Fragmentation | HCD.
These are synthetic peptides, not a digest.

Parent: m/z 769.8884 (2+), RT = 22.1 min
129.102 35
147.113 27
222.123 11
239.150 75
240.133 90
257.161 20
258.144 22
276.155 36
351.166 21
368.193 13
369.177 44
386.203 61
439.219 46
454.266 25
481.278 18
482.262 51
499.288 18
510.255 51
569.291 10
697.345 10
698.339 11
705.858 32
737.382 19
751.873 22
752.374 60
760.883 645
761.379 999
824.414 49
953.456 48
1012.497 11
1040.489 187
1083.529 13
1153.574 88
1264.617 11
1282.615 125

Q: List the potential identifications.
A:
1. QKEISESNIAYEK	confident, 99%

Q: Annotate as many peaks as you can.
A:
| m/z | ion |
|---|---|
| 129.102 | y1-18 |
| 147.113 | y1 |
| 239.150 | b2-18 |
| 240.133 | b2-17 |
| 257.161 | b2 |
| 258.144 | y2-18 |
| 276.155 | y2 |
| 368.193 | b3-18 |
| 369.177 | b3-17 |
| 386.203 | b3 |
| 439.219 | y3 |
| 481.278 | b4-18 |
| 482.262 | b4-17 |
| 499.288 | b4 |
| 510.255 | y4 |
| 569.291 | b5-17 |
| 697.345 | b6-18 |
| 698.339 | b6-17 |
| 705.858 | y12(2+) |
| 737.382 | y6 |
| 760.883 | precursor-18(2+) |
| 761.379 | precursor-17(2+) |
| 824.414 | y7 |
| 953.456 | y8 |
| 1012.497 | b9-17 |
| 1040.489 | y9 |
| 1083.529 | b10-17 |
| 1153.574 | y10 |
| 1282.615 | y11 |

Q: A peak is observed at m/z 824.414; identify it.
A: The signal at m/z 824.414 is annotated y7: the last 7 residues (SNIAYEK), charge 1+.

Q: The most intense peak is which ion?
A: The ion at m/z 761.379 is precursor-17(2+), corresponding to the whole peptide after loss of ammonia.

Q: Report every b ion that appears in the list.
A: b2, b3 and b4.

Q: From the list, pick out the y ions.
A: y1, y2, y3, y4, y6, y7, y8, y9, y10, y11 and y12.